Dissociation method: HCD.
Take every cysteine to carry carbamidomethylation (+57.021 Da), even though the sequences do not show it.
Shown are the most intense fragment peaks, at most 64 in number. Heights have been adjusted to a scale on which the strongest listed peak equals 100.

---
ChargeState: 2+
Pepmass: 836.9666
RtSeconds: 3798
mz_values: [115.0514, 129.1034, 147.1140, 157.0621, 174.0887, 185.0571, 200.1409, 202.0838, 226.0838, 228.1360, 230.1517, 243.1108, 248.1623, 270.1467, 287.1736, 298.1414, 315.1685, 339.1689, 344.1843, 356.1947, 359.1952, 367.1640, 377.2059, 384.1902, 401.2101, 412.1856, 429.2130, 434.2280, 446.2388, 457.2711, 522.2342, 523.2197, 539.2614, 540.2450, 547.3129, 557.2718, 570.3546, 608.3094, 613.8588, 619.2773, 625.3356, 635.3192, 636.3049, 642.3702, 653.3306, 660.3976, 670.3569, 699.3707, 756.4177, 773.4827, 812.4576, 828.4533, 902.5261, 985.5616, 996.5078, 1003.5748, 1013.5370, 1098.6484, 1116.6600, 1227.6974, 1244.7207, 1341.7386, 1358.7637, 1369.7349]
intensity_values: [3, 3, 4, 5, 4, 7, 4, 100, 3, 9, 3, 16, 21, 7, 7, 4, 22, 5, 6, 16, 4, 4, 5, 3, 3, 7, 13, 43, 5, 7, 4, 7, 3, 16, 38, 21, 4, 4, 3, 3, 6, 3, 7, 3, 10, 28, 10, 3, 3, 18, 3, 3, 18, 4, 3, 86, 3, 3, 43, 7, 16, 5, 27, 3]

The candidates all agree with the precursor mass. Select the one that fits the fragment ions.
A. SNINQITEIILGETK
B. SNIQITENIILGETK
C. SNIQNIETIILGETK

Answer A: SNINQITEIILGETK. Ion matches (b and y): 18 for A, 11 for B and 15 for C.

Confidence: very strong
Assigned peaks: 202.0838: b2; 1003.5748: y9; 434.2280: y4; 1116.6600: y10; 547.3129: y5; 660.3976: y6; 1358.7637: y12; 315.1685: b3; 557.2718: b5; 248.1623: y2; 902.5261: y8; 773.4827: y7; 356.1947: int. INQ; 540.2450: b5-NH3; 243.1108: int. NQ; 1244.7207: y11; 429.2130: b4; 653.3306: b6-NH3; 670.3569: b6; 228.1360: int. NI; 287.1736: a3; 412.1856: b4-NH3; 457.2711: int. ITEI; 1227.6974: y11-NH3; 185.0571: b2-NH3; 344.1843: int. ITE; 1341.7386: y12-NH3; 377.2059: y3; 298.1414: b3-NH3; 359.1952: y3-H2O; 174.0887: a2; 147.1140: y1; 985.5616: y9-H2O; 200.1409: int. NI-CO; 539.2614: b5-H2O; 1013.5370: b9; 828.4533: parent-NH3²⁺; 1098.6484: y10-H2O; 129.1034: y1-H2O; 613.8588: y11-H2O²⁺; 230.1517: y2-H2O; 996.5078: b9-NH3